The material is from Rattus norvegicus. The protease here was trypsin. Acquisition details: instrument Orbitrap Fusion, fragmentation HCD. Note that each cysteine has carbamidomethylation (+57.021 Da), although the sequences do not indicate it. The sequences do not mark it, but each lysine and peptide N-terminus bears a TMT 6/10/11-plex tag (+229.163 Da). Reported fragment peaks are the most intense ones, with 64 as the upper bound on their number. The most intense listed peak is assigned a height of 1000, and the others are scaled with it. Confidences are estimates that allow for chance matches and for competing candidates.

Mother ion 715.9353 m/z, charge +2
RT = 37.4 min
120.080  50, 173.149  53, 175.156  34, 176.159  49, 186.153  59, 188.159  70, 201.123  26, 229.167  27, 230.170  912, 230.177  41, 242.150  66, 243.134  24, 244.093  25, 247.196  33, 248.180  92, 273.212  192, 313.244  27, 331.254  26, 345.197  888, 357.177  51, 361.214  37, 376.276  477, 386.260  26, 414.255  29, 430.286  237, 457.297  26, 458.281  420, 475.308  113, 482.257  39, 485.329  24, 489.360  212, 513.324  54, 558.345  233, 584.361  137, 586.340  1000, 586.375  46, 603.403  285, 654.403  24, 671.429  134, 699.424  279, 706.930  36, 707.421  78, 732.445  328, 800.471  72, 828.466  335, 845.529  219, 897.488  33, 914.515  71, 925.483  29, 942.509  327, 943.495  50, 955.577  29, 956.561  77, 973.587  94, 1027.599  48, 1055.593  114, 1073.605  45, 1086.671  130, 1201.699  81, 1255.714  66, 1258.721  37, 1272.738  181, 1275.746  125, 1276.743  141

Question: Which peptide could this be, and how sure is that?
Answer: {"DLQIENLK": 0.99}

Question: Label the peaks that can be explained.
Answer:
ion	m/z
intact tag	230.170
internal-LQ	242.150
internal-IE	243.134
internal-EN	244.093
b1	345.197
internal-IEN	357.177
y1	376.276
a2	430.286
b2	458.281
y2	489.360
a3	558.345
b3	586.340
y3-NH3	586.375
y3	603.403
a4	671.429
b4	699.424
parent-H2O++	706.930
parent-NH3++	707.421
y4	732.445
a5	800.471
b5	828.466
y5	845.529
a6	914.515
b6-NH3	925.483
b6	942.509
y6-H2O	955.577
y6-NH3	956.561
y6	973.587
a7	1027.599
b7	1055.593
y7	1086.671

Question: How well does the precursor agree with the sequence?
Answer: Error +1.0 ppm vs. calculated m/z 715.9346.